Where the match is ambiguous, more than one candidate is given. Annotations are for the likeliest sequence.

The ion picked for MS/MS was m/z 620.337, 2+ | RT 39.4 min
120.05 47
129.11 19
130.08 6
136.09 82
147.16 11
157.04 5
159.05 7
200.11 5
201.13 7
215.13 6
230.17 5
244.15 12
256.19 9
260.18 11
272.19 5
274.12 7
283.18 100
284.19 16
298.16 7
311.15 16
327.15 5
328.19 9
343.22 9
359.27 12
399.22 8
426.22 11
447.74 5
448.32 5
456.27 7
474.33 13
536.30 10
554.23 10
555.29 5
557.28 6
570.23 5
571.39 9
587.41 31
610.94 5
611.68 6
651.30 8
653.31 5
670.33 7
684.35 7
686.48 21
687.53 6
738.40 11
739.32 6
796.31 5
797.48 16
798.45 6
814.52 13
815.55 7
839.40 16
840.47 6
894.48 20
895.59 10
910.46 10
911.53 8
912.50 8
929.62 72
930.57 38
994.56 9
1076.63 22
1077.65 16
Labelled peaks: 147.16 is y1 +K, 260.18 is y2 +L, 359.27 is y3 +V, 474.33 is y4 +D, 587.41 is y5 +I, 686.48 is y6 +V, 814.52 is y7 +Q, 929.62 is y8 +D, 1076.63 is y9 +F, 311.15 is b2 +YF, 426.22 is b3 +D, 554.23 is b4 +Q, 653.31 is b5 +V, 129.11 is y1-H2O, 797.48 is y7-NH3, 536.30 is b4-H2O, 283.18 is a2, 738.40 is a6, 120.05 is imm. F, 687.53 is y6 iso1, 798.45 is y7-NH3 iso1, 815.55 is y7 iso1, 930.57 is y8 iso1, 1077.65 is y9 iso1
Ranked matches:
- YFDQVIDVLK (confident)
PTMs: none | Chemical formula: C59H90N12O17 | Intensity explained: 58% | Bonds covered: 9 of 9 | Source protein: Precorrin-2 C20-methyltransferase (Nmar_0058, A9A549) | Location: 182-191 | Organism: Nitrosopumilus maritimus | Precursor neutral mass: 1238.659 Da

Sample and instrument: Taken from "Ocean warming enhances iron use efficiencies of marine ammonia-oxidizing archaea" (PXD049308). This sample is of Nitrosopumilus maritimus SCM1 origin. Conditions of this sample: strain: SCM1; material: whole cells; medium: trace metal clean medium with 1 mM ammonia. Proteolytic enzyme: trypsin. Run on Orbitrap Fusion. Fragments were measured at unit resolution, so match them within 0.5 m/z.